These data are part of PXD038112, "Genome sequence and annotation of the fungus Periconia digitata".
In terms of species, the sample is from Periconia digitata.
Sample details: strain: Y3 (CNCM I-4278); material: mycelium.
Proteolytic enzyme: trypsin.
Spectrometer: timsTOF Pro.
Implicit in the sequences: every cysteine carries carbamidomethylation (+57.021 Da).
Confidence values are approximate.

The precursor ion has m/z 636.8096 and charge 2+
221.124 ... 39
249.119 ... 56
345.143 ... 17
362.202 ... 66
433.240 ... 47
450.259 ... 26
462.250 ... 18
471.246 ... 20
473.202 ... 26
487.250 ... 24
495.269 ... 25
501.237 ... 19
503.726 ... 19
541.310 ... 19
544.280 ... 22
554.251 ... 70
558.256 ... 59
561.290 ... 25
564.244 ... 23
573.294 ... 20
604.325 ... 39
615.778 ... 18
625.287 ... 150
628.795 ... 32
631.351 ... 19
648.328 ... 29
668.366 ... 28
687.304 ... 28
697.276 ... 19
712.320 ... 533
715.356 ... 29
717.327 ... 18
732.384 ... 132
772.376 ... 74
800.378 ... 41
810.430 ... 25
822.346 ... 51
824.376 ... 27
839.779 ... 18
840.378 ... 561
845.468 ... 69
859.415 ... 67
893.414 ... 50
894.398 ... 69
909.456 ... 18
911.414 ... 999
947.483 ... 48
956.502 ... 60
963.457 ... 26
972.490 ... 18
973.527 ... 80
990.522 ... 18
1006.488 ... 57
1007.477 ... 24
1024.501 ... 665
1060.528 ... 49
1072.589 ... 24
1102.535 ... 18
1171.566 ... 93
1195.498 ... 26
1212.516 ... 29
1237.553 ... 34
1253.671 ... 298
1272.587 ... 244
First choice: TFIAQSAYESR - 99%
Formula: C56H85N15O19
Calculated mass: 1271.6146 Da
Precursor mass error: -7.8 ppm
Explained intensity: 63%
Bonds covered: 7 of 10
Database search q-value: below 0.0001
Protein's organism: Periconia digitata
Peak assignments:
  554.251 y4
  625.287 y5
  712.320 y6
  840.378 y7
  911.414 y8
  1024.501 y9
  1171.566 y10
  249.119 b2
  362.202 b3
  433.240 b4
  561.290 b5
  648.328 b6
  893.414 y8-H2O
  894.398 y8-NH3
  1006.488 y9-H2O
  1007.477 y9-NH3
  221.124 a2